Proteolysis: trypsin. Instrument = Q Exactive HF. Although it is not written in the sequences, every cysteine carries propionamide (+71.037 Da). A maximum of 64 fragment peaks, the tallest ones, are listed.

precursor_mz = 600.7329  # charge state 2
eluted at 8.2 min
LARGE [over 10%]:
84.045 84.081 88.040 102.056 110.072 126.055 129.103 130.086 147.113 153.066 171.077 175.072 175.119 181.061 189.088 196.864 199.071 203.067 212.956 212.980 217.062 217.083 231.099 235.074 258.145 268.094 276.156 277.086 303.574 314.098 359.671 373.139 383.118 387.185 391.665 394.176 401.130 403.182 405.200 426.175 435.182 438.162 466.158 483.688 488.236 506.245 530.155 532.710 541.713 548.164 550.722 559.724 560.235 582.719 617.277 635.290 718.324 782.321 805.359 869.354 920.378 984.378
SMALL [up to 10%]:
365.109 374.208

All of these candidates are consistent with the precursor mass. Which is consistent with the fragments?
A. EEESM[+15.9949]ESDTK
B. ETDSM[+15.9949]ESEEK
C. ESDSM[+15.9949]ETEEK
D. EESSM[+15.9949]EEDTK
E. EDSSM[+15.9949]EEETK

C, peptide ESDSM[+15.9949]ETEEK.

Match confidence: near certain, 99%
Matched peaks: y1+ (147.113); y2+ (276.156); y3+ (405.200); y4+ (506.245); y5+ (635.290); y6+ (782.321); y6++ (391.665); y7+ (869.354); y7++ (435.182); y8+ (984.378); b2+ (217.083); y1-H2O+ (129.103); y1-NH3+ (130.086); y2-H2O+ (258.145); y3-H2O+ (387.185); y4-H2O+ (488.236); y5-H2O+ (617.277); y6-CH4SO+ (718.324); y7-CH4SO+ (805.359); y7-CH4SO++ (403.182); y7-H2O++ (426.175); y8-CH4SO+ (920.378); y8-H2O++ (483.688); b2-H2O+ (199.071); b3-H2O+ (314.098); b4-H2O+ (401.130); b5-H2O+ (548.164); a1+ (102.056); a2+ (189.088); int SD-CO (175.072); int SD (203.067); int SM[+15.9949]-H2O (217.062); int ET (231.099); int SM[+15.9949] (235.074); int M[+15.9949]E (277.086); immonium E-H2O (84.045); immonium K-NH3 (84.081); immonium D (88.040)